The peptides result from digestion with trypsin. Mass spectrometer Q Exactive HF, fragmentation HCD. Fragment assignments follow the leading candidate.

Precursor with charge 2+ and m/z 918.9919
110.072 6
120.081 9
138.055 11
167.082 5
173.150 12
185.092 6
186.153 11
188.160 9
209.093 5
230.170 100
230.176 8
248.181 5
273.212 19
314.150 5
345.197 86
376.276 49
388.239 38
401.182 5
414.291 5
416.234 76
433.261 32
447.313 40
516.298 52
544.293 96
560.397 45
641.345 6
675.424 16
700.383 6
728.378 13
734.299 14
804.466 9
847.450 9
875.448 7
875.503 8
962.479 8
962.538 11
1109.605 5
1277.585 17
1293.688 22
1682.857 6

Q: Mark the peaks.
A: 120.081 [imm. F] | 167.082 [internal-PS-H2O] | 185.092 [internal-PS] | 230.170 [intact tag] | 345.197 [b1] | 376.276 [y1] | 388.239 [a2] | 416.234 [b2] | 447.313 [y2] | 516.298 [a3] | 544.293 [b3] | 560.397 [y3] | 641.345 [b4] | 675.424 [y4] | 700.383 [a5] | 728.378 [b5] | 804.466 [y5] | 847.450 [a6] | 875.448 [b6] | 875.503 [y6] | 962.479 [b7] | 962.538 [y7] | 1109.605 [y8] | 1277.585 [b10] | 1293.688 [y10]

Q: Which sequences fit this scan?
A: [TMT6plex]-DAQPSFSAEDIAK[TMT6plex]
Conf.: 0.99
Alternative assignments: n/a

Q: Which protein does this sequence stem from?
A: DNA replication licensing factor MCM3 (MCM3, P25205), residues 271 to 283.

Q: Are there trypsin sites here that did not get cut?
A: None.

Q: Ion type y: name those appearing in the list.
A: y1, y2, y3, y4, y5, y6, y7, y8 and y10.